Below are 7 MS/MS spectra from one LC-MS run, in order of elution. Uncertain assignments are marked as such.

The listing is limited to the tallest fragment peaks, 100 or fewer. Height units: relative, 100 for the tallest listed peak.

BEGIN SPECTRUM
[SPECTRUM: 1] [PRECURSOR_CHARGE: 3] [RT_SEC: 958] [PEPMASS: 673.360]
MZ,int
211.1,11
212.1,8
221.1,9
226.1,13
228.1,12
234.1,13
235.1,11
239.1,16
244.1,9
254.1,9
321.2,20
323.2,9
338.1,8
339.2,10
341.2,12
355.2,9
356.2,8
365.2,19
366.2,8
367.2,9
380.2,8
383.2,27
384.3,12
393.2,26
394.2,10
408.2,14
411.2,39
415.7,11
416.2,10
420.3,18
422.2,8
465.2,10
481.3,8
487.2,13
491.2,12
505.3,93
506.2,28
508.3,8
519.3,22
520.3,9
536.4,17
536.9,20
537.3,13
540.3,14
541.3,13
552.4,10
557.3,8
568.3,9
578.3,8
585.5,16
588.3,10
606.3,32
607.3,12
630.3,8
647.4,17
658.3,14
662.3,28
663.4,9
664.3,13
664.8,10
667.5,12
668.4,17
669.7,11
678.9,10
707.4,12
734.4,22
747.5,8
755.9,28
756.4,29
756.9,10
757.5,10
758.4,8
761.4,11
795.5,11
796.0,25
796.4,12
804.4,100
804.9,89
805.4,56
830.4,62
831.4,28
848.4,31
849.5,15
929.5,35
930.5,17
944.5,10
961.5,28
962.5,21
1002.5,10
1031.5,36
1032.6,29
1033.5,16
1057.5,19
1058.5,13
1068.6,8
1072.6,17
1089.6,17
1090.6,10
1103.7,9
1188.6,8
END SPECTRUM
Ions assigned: 234.1 (y2) | 321.2 (y3) | 408.2 (y4) | 505.3 (y5) | 606.3 (y6) | 734.4 (y7) | 848.4 (y8) | 961.5 (y9) | 481.3 (y9 2+) | 1089.6 (y10) | 1188.6 (y11) | 630.3 (y12 2+) | 678.9 (y13 2+) | 755.9 (y15 2+) | 804.4 (y16 2+) | 411.2 (b4) | 508.3 (b5) | 662.3 (b7) | 380.2 (b8 2+) | 830.4 (b9) | 929.5 (b10) | 465.2 (b10 2+) | 1057.5 (b11) | 487.2 (y5-H2O) | 588.3 (y6-H2O) | 944.5 (y9-NH3) | 393.2 (b4-H2O) | 383.2 (a4) | 506.2 (y5 iso1) | 607.3 (y6 iso1) | 663.4 (b7 iso1) | 930.5 (b10 iso1) | 962.5 (y9 iso1) | 1058.5 (b11 iso1) | 1090.6 (y10 iso1)
Sequences that fit:
  TATHPPGPAVQLNKTPSSSK (confident)
Calculated monoisotopic mass: 2017.0593 Da; Precursor neutral mass: 2017.058 Da

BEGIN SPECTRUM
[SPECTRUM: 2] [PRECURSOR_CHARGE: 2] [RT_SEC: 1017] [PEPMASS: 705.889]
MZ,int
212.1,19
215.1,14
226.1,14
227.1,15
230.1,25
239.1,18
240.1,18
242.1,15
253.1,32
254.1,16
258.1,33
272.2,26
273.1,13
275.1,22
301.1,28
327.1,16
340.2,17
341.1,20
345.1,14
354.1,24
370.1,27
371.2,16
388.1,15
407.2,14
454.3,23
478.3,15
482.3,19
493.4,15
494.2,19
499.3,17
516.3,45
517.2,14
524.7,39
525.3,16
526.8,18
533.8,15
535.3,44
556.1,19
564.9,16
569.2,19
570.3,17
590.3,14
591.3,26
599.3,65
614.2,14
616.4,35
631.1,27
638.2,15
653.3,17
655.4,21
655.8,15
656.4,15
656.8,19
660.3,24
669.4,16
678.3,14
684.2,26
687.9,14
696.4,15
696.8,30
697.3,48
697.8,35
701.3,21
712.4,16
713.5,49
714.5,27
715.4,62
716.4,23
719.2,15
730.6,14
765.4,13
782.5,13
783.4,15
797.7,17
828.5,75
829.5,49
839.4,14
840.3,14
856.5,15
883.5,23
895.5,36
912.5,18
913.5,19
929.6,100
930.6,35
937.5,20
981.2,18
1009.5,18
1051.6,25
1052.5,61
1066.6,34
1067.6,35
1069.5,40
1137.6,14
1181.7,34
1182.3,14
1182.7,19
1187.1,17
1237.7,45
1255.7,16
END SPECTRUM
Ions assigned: 616.4 (y5) | 715.4 (y6) | 828.5 (y7) | 929.6 (y8) | 1066.6 (y9) | 1181.7 (y10) | 591.3 (y10 2+) | 655.4 (y11 2+) | 230.1 (b2) | 345.1 (b3) | 482.3 (b4) | 696.4 (b6) | 1052.5 (b9) | 599.3 (y5-NH3) | 212.1 (b2-H2O) | 327.1 (b3-H2O) | 454.3 (a4) | 696.8 (precursor-H2O 2+) | 716.4 (y6 iso1) | 829.5 (y7 iso1) | 930.6 (y8 iso1)
Sequences that fit:
  TKDHTLVQT(+27.99)IAR (probable)
Calculated monoisotopic mass: 1409.7627 Da; Precursor neutral mass: 1409.763 Da

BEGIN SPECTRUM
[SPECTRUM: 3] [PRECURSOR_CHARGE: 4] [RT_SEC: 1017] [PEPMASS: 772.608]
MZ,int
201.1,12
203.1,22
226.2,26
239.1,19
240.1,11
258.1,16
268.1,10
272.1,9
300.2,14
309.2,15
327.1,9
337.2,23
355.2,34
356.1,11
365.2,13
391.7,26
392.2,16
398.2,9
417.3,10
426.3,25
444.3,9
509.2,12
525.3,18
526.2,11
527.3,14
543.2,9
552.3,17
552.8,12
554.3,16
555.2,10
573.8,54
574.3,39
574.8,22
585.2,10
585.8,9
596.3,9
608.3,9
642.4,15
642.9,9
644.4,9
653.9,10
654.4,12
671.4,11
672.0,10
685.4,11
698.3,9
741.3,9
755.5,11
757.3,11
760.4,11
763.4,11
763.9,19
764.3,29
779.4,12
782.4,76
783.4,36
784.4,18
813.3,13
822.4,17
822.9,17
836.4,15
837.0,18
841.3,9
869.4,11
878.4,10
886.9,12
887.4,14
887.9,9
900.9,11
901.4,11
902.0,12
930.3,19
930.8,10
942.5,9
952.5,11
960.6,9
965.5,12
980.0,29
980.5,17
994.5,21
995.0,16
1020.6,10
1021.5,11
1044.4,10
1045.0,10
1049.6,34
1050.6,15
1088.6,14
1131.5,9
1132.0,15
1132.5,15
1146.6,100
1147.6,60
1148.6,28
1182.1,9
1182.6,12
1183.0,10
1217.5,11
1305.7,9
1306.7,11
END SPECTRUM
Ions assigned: 417.3 (y3) | 554.3 (y4) | 685.4 (y5) | 782.4 (y6) | 952.5 (y8) | 1049.6 (y9) | 1146.6 (y10) | 573.8 (y10 2+) | 836.4 (y15 2+) | 900.9 (y16 2+) | 965.5 (y17 2+) | 1044.4 (y19 2+) | 1131.5 (y21 2+) | 1182.1 (y22 2+) | 1217.5 (y23 2+) | 300.2 (b3) | 525.3 (b6) | 654.4 (b7) | 272.1 (a3) | 783.4 (y6 iso1) | 1050.6 (y9 iso1) | 1147.6 (y10 iso1)
Sequences that fit:
  VAEPGAEATSSTGEESGS(+27.99)EHPPAVPMHNKR (unlikely)
  VAEPGAEATSST(+27.99)GEESGSEHPPAVPMHNKR (unlikely)
  VAEPGAEATSSTGEES(+27.99)GSEHPPAVPMHNKR (unlikely)
  VAEPGAEATSS(+27.99)TGEESGSEHPPAVPMHNKR (unlikely)
The doubt is over which residue is modified.
Precursor neutral mass: 3086.403 Da

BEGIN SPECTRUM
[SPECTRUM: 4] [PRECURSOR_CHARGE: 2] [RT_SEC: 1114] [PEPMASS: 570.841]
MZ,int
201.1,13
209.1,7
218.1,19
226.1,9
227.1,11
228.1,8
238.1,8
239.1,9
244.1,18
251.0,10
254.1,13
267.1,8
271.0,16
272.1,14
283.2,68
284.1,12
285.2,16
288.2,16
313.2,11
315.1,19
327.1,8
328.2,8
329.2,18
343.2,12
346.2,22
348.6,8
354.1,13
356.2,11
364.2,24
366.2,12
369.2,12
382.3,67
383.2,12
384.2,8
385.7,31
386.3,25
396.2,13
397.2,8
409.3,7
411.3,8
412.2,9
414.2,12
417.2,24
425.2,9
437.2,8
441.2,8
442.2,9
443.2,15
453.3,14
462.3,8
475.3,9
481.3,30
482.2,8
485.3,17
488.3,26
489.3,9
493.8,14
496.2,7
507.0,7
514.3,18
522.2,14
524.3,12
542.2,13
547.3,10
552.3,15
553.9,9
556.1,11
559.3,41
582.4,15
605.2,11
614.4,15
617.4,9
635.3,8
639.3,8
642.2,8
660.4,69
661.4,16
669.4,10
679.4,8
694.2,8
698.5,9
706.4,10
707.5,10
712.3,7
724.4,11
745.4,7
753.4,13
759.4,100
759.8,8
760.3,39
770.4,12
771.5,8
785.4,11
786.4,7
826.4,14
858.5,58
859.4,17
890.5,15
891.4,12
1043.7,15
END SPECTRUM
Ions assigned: 218.1 (y2) | 346.2 (y3) | 417.2 (y4) | 488.3 (y5) | 559.3 (y6) | 660.4 (y7) | 759.4 (y8) | 858.5 (y9) | 493.8 (y10 2+) | 1043.7 (y11) | 283.2 (b3) | 382.3 (b4) | 481.3 (b5) | 582.4 (b6) | 724.4 (b8) | 201.1 (y2-NH3) | 328.2 (y3-H2O) | 329.2 (y3-NH3) | 542.2 (y6-NH3) | 364.2 (b4-H2O) | 635.3 (b7-H2O) | 383.2 (b4 iso1) | 482.2 (b5 iso1) | 489.3 (y5 iso1) | 661.4 (y7 iso1) | 859.4 (y9 iso1)
Sequences that fit:
  PGKVVTAAAQAK (confident)
Calculated monoisotopic mass: 1139.6663 Da; Precursor neutral mass: 1139.667 Da

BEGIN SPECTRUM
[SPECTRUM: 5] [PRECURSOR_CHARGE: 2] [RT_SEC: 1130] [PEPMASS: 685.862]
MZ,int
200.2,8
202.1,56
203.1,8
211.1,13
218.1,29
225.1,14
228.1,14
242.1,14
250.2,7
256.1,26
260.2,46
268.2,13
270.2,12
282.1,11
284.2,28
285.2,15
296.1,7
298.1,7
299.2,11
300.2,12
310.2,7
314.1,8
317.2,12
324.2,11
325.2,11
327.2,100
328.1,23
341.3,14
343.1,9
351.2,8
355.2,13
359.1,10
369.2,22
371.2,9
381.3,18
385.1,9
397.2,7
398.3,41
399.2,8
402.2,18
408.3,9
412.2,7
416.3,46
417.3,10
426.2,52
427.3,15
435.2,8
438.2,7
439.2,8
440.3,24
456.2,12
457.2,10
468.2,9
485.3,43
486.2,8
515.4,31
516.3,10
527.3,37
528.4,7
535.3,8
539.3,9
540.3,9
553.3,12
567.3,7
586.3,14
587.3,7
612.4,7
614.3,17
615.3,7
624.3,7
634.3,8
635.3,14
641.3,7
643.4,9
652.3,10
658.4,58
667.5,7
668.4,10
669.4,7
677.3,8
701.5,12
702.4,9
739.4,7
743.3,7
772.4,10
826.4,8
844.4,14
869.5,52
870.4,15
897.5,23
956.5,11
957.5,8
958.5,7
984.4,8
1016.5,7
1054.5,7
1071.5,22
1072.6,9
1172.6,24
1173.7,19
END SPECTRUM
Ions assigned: 218.1 (y2) | 317.2 (y3) | 527.3 (y5) | 614.3 (y6) | 701.5 (y7) | 351.2 (y7 2+) | 772.4 (y8) | 869.5 (y9) | 435.2 (y9 2+) | 984.4 (y10) | 1071.5 (y11) | 1172.6 (y12) | 635.3 (y13 2+) | 844.4 (b9) | 299.2 (y3-H2O) | 412.2 (y4-H2O) | 426.2 (y9-H2O 2+) | 282.1 (b3-H2O) | 369.2 (b4-H2O) | 652.3 (b7-H2O) | 739.4 (b8-H2O) | 359.1 (a4) | 300.2 (b3 or y3-NH3) | 528.4 (y5 iso1) | 615.3 (y6 iso1) | 870.4 (y9 iso1) | 1072.6 (y11 iso1) | 1173.7 (y12 iso1)
Sequences that fit:
  TPTSS(+27.99)PASSPLVAK (possible)
  TPTS(+27.99)SPASSPLVAK (possible)
The doubt is over which residue is modified.
Precursor neutral mass: 1369.709 Da

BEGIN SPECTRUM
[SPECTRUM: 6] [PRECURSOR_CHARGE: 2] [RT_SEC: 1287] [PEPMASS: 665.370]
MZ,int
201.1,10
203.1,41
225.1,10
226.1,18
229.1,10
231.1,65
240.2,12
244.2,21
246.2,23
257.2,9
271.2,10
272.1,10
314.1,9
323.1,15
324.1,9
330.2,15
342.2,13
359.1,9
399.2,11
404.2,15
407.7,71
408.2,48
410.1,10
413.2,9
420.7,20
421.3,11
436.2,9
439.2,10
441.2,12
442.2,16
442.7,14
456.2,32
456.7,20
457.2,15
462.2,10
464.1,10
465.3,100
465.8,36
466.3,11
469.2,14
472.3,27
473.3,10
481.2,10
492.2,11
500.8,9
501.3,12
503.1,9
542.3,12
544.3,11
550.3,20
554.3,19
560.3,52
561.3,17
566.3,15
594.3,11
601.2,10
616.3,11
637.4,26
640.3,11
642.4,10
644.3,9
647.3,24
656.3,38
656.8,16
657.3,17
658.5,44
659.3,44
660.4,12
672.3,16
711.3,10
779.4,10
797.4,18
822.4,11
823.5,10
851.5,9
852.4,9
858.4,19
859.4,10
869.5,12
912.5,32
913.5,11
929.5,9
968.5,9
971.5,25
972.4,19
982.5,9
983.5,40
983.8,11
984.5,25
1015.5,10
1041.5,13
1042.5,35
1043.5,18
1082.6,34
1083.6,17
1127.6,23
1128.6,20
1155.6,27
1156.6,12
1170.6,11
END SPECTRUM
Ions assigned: 359.1 (y3) | 472.3 (y4) | 658.5 (y6) | 407.7 (y7 2+) | 929.5 (y8) | 465.3 (y8 2+) | 500.8 (y9 2+) | 550.3 (y10 2+) | 231.1 (b2) | 330.2 (b3) | 672.3 (b6) | 858.4 (b8) | 971.5 (b9) | 1042.5 (b10) | 1155.6 (b11) | 271.2 (y2-NH3) | 342.2 (y3-NH3) | 797.4 (y7-NH3) | 983.5 (y9-NH3) | 1082.6 (y10-NH3) | 711.3 (b7-H2O) | 203.1 (a2) | 656.3 (precursor-H2O 2+) | 473.3 (y4 iso1) | 859.4 (b8 iso1) | 972.4 (b9 iso1) | 1043.5 (b10 iso1) | 1083.6 (y10-NH3 iso1) | 1156.6 (b11 iso1)
Sequences that fit:
  VMVAN(+0.98)RGEIAIR (confident)
Calculated monoisotopic mass: 1328.7235 Da; Precursor neutral mass: 1328.725 Da

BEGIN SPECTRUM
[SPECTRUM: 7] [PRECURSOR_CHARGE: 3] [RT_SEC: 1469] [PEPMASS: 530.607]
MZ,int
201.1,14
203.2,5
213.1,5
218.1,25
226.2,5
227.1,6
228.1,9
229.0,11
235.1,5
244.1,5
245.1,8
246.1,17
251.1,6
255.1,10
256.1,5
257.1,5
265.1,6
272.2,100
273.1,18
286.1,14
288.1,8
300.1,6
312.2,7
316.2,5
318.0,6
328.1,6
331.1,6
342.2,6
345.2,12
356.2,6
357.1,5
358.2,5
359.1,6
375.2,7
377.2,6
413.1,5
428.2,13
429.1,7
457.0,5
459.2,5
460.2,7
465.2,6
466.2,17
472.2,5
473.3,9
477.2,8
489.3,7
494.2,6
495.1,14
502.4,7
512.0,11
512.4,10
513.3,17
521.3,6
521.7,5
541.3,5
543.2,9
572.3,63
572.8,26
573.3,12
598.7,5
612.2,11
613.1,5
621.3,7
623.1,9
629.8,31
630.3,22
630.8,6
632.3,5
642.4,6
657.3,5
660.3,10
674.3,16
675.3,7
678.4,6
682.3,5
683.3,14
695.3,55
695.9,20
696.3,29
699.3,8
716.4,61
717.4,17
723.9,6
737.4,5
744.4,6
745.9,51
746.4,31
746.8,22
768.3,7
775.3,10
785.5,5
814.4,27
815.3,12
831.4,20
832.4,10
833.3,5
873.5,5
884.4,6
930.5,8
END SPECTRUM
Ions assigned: 375.2 (y3) | 831.4 (y8) | 572.3 (y11 2+) | 629.8 (y12 2+) | 695.3 (y13 2+) | 745.9 (y14 2+) | 201.1 (b2) | 873.5 (b8) | 473.3 (y4-NH3) | 428.2 (b8-H2O 2+) | 660.3 (y6 or b6) | 832.4 (y8 iso1)
Sequences that fit:
  VTMDGRVNGGLN(+0.98)LSR (likely)
  VTMDGRVN(+0.98)GGLNLSR (unlikely)
The doubt is over which residue is modified.
Precursor neutral mass: 1588.799 Da

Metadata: In terms of species, the sample is from Homo sapiens. Proximity labeling with split TurboID in HEK293A cells co-transfected with NTD-RRP1B and CTD-PP1g, labeled with biotin for 4 h, to identify proteins near the RRP1B–PP1γ complex. Biotinylated proteins were affinity-purified and either digested on-bead or separated by SDS-PAGE. Conditions of this sample: strain: HEK293A; material: cells; genotype: co-transfected NTD-RRP1B and CTD-PP1g split TurboID; treatment: biotin labeling; time: 4 h biotin labeling; extract: streptavidin affinity purification, on-bead digestion. Cleavage enzyme: trypsin. The spectra come from LTQ Orbitrap, and fragmentation was by HCD. Fragment masses are of low resolution, good to about 0.5 m/z.